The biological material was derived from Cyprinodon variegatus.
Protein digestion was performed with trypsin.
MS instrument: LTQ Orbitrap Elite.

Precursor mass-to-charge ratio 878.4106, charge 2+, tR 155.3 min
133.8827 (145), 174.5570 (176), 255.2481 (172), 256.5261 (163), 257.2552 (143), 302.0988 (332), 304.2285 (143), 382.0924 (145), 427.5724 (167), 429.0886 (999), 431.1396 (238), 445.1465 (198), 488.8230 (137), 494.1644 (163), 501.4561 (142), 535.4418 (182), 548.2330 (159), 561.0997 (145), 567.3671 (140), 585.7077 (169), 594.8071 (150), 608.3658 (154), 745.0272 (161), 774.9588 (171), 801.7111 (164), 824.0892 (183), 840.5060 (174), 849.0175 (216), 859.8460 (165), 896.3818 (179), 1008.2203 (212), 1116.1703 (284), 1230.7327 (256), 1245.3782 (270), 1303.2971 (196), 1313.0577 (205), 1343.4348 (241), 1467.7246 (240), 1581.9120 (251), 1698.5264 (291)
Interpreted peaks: 302.10 -> b3, 431.14 -> b4, 608.37 -> y3
Top candidate: (ac)-SGDEMIFDPNMTK(tmt)
Confidence: strong, 90%
Also possible: n/a
Mods: acetylation on the N-terminus and a TMT 6/10/11-plex tag on K13
Formula: C72[13C]4H119N16[15N]O26S2
Precursor mass error: +0.5 ppm
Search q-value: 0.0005
Neutral mass: 1754.807 Da
Residues the ladder does not order: S1-D3, M5-N10, M11-K13